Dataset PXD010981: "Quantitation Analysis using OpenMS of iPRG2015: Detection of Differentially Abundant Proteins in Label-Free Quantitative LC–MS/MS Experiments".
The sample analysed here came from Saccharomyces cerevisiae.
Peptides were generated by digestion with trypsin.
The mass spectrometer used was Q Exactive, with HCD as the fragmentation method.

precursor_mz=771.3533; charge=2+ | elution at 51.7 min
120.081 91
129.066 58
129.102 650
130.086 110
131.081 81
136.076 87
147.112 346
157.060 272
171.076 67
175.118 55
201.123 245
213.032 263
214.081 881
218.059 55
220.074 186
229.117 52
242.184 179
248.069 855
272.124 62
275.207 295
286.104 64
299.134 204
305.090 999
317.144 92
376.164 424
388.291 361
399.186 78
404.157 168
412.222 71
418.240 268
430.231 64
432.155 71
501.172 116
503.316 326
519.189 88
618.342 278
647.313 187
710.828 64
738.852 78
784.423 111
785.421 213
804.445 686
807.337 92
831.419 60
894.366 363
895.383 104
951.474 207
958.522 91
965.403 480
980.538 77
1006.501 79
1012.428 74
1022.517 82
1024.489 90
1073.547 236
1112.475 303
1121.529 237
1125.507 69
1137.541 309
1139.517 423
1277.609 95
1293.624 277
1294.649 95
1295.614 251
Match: STQLFASC(+57.02)GGDGSVR
Confidence: secure, 99%
Formula: C62H100N20O24S
Explained intensity: 17%
Cleavages seen: 8 of 14
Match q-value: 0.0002
Measured neutral mass: 1540.692 Da
Identified fragments:
120.081,F immonium
171.076,b2-H2O
175.118,y1
299.134,b3-H2O
317.144,b3
412.222,b4-H2O
418.240,y4
430.231,b4
647.313,y7
807.337,y8
894.366,y9
895.383,b8
965.403,y10
1112.475,y11